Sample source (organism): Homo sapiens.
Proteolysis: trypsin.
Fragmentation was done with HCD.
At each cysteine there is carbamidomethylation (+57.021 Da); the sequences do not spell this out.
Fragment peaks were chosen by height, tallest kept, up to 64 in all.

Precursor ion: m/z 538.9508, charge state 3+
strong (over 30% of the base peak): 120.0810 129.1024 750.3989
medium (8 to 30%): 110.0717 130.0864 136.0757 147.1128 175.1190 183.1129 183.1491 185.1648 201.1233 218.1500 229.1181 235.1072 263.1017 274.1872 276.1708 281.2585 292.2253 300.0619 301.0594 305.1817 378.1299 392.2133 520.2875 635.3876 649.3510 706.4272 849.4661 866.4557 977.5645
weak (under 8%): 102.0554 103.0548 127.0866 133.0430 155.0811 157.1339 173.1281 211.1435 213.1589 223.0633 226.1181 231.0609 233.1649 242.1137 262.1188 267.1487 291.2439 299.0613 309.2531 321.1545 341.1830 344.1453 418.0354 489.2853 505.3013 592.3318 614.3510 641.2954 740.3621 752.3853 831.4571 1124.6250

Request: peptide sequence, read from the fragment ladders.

A precursor at m/z 538.9508 with charge 3+ means a neutral mass of 1613.831 Da.

y series from the C-terminal end, starting value H2O + H+ (19.018):
y1 147.1128: +128.0950 = K
y2 218.1500: +71.0372 = A
y3 305.1817: +87.0317 = S
y4 392.2133: +87.0316 = S
y5 505.3013: +113.0880 = L/I
y6 592.3318: +87.0305 = S
y7 649.3510: +57.0192 = G
y8 750.3989: +101.0479 = T
y9 849.4661: +99.0672 = V
y10 977.5645: +128.0984 = K
y11 1124.6250: +147.0605 = F
Final y -> MH+: 490.21 = an open gap

The b series is read from the N-terminus and starts from a proton (1.007):
b2 229.1181: +228.1108 = tentatively D + L/I, or E + V, or M + P, order unknown
b3 344.1453: +115.0272 = D

Given the precursor mass, the b ion at 344.1453 and the y ion at 1124.6250 break bonds that are 147.07 apart: F

These singly charged ions give only part of the sequence: <228.1108>DFFKVTGSLSSAK. L stands for leucine or isoleucine, which have the same mass.

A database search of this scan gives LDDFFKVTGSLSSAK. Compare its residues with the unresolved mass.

- LD: calculated 228.111, observed 228.1108
Total: 1613.830 Da calculated, 1613.831 Da from the precursor.

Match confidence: near certain
Annotation: immonium F = 120.0810; y1-H2O+ = 129.1024; y1-NH3+ = 130.0864; y1+ = 147.1128; a2+ = 201.1233; y2+ = 218.1500; b2+ = 229.1181; y3+ = 305.1817; b3+ = 344.1453; int(DDF) = 378.1299; y4+ = 392.2133; y10++ = 489.2853; y5+ = 505.3013; y6+ = 592.3318; y7+ = 649.3510; y8+ = 750.3989; y9-H2O+ = 831.4571; y9+ = 849.4661; y10+ = 977.5645; y11+ = 1124.6250